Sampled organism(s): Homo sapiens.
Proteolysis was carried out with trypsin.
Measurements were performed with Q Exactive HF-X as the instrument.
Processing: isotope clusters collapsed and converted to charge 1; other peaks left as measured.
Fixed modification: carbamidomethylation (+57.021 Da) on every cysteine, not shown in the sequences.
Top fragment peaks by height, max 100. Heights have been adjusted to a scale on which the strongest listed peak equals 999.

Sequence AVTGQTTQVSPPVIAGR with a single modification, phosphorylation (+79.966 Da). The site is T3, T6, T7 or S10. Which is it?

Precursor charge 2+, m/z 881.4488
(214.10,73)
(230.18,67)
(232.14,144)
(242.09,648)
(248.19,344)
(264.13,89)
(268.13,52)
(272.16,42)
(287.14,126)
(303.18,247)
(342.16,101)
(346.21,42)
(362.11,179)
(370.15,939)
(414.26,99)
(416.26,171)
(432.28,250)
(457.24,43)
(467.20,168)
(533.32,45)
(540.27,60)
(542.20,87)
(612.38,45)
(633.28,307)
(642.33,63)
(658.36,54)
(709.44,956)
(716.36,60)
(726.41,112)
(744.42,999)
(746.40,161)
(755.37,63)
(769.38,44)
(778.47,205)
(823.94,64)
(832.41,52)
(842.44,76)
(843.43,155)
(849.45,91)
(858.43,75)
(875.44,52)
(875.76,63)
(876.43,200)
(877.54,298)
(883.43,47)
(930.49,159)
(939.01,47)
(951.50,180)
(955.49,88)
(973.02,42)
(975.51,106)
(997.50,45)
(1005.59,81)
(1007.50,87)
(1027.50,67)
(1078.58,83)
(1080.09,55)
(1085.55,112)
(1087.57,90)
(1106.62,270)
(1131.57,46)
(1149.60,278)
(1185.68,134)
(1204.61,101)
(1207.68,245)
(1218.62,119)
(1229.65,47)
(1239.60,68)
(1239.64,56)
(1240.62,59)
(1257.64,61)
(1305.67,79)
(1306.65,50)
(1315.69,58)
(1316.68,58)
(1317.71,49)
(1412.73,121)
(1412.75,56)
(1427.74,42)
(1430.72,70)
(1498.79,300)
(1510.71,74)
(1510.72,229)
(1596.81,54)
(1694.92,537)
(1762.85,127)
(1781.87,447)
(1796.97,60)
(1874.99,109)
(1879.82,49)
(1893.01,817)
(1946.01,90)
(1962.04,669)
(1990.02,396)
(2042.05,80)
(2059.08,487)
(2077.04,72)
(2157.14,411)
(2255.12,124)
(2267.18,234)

y_8 at 876.43 and y_9 at 975.51 can be matched with the modification on S10, but not with it on T7. y_8 at 876.43, y_9 at 975.51 and y_11 at 1204.61: consistent with S10, not with T6. It is S10, and not T3, that fits y_8 at 876.43, y_9 at 975.51 and y_11 at 1204.61. S10 is the modified position, so the peptide reads AVTGQTTQVS(ph)PPVIAGR.

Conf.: secure, 99%
Ions assigned: 232.14 [y_2]; 272.16 [b_3]; 287.14 [TGQ internal]; 303.18 [y_3]; 362.11 [S(ph)PP internal]; 416.26 [y_4]; 457.24 [b_5]; 540.27 [b_6-18]; 612.38 [y_6]; 709.44 [y_7]; 769.38 [b_8-18]; 778.47 [y_8-98]; 858.43 [y_8-18]; 876.43 [y_8]; 955.49 [b_10-98]; 975.51 [y_9]; 1005.59 [y_10-98]; 1085.55 [y_10-18]; 1149.60 [b_12-98]; 1204.61 [y_11]; 1207.68 [y_12-98]; 1305.67 [y_12]